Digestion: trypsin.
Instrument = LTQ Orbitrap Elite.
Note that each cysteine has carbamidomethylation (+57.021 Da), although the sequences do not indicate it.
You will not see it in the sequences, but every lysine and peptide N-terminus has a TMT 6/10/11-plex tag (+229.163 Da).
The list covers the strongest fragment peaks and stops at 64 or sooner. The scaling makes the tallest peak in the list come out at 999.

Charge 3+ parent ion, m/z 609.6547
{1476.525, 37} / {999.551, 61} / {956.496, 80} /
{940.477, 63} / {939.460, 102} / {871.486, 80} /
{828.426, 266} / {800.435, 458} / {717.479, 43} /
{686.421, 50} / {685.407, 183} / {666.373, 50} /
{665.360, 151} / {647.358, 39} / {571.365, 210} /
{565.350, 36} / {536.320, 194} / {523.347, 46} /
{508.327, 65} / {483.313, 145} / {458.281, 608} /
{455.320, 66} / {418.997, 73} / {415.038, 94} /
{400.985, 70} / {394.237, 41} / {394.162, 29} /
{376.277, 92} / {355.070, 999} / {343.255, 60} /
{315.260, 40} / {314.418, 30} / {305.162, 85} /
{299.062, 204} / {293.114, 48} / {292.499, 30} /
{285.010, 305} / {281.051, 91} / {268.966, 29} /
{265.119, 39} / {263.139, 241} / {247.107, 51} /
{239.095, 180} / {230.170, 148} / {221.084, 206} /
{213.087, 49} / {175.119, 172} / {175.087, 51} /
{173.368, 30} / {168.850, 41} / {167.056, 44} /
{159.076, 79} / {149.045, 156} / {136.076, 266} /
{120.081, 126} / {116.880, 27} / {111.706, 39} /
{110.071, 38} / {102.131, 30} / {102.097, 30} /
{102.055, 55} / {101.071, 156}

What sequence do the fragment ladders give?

Converting the precursor at m/z 609.6547 (3+) to neutral mass gives 1825.942 Da.

y ions: C-terminus first, starting mass water plus a proton (19.018):
y1 175.119: +156.101 = R
y(n) 536.320: +361.201 = a stretch that the mass alone does not identify
y(n) 665.360: +129.040 = E
y(n) 828.426: +163.066 = Y
Gap from the last y ion to MH+: 998.52 = a stretch that the mass alone does not identify

b ions read from the N-terminal end; the starting point is a proton (1.007):
b1 343.255: +342.248 = L/I with the terminal +229.16
b2 458.281: +115.026 = D
b3 571.365: +113.084 = L/I
b4 685.407: +114.042 = N
b5 800.435: +115.028 = D

Between the cleavages of b 800.435 and y 828.426, by the precursor mass: 199.10 = tentatively A + Q, order unknown

Sequence with mass gaps: LDLND[199.10]YE[361.201]R. Read L as L or I.

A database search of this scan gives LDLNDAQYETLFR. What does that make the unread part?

199.10: AQ, 199.096 by calculation
361.201: TLF, 361.200 by calculation
Peptide mass: 1825.941 Da (calculated).

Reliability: 99%
Assignments: Q immonium 101.071, E immonium 102.055, F immonium 120.081, Y immonium 136.076, y1+ 175.119, cleaved tag 230.170, internal YE-CO 265.119, internal YE 293.114, y2-NH3+ 305.162, a1+ 315.260, b1+ 343.255, internal YET 394.162, b2+ 458.281, y4+ 536.320, b3+ 571.365, y5+ 665.360, b4+ 685.407, b5+ 800.435, y6+ 828.426, y7-NH3+ 939.460